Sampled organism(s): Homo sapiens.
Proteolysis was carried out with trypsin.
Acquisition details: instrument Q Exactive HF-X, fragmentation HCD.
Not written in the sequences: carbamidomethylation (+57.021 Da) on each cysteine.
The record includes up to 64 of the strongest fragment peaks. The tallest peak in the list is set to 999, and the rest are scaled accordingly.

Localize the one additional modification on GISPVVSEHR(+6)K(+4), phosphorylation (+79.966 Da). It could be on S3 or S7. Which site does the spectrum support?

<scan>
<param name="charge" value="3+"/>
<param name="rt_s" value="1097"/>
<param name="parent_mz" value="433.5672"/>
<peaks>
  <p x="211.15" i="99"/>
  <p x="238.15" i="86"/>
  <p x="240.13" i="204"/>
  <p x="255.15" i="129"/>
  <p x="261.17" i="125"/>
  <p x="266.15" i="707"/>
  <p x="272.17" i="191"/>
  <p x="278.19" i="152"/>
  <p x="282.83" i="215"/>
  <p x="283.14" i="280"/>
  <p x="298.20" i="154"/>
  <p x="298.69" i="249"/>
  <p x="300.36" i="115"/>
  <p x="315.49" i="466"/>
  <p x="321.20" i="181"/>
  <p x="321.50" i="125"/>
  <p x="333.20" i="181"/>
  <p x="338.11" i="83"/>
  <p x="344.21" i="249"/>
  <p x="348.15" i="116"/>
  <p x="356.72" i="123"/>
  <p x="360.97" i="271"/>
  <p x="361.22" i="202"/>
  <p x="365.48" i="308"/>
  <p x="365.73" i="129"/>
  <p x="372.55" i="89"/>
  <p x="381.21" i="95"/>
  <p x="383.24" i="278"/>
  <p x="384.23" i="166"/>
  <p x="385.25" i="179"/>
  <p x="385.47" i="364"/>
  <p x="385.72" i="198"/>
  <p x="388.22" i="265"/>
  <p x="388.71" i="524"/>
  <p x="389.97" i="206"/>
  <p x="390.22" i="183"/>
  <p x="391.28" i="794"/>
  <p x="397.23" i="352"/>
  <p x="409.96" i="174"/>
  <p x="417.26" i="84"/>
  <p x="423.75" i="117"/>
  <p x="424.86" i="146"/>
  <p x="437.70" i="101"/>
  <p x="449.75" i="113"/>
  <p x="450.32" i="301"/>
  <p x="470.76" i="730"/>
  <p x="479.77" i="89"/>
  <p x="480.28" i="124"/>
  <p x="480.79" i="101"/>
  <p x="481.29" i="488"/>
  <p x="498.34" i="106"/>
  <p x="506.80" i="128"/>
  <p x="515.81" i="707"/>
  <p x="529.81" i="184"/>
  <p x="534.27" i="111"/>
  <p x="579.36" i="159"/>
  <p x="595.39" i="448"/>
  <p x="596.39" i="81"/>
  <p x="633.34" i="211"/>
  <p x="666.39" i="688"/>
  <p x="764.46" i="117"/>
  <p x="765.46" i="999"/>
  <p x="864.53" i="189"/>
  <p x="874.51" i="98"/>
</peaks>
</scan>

The site turns out to be S3: GIS(ph)PVVSEHR(+6)K(+4). y8^2+ at 481.29, y5 at 666.39 and y6 at 765.46 can be matched with the modification on S3, but not with it on S7.

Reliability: 99%
Ions assigned:
240.13 → b3-H3PO4
321.20 → y8^3+
338.11 → b3
383.24 → y6^2+
450.32 → y3
481.29 → y8^2+
515.81 → y9-H3PO4^2+
579.36 → y4
666.39 → y5
765.46 → y6
864.53 → y7